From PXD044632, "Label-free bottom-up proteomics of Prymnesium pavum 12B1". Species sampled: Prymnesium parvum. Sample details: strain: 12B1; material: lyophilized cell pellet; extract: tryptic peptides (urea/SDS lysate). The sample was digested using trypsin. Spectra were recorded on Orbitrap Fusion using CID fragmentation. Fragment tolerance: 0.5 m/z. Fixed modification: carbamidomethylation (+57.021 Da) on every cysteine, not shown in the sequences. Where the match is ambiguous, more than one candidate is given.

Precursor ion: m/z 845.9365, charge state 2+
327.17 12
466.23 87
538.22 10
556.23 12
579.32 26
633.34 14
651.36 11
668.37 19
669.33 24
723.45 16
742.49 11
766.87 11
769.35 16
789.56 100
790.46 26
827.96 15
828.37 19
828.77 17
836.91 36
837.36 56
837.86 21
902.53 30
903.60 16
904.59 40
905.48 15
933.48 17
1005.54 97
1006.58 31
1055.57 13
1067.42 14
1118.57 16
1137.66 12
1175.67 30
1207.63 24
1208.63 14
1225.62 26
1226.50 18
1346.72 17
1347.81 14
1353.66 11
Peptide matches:
1. GTSVGNGLTDPLIQYR: 99%
Mods: none | Precursor mass error: -6.0 ppm | Intensity explained: 78% | Neutral mass: 1689.858 Da
Peak identities:
327.17  b4-H2O
466.23  y3
556.23  b7-NH3
579.32  y4
668.37  b8-H2O
669.33  b8-NH3
723.45  y13^2
766.87  y14^2
769.35  b9-H2O
789.56  y6
790.46  y6 M+1
837.36  parent-H2O^2
902.53  b10
903.60  b10 M+1
904.59  y7
905.48  y7 M+1
1005.54  y8
1006.58  y8 M+1
1118.57  y9
1175.67  y10
1207.63  b13-H2O
1225.62  b13
1226.50  b13 M+1
1346.72  y12
1347.81  y12 M+1
1353.66  b14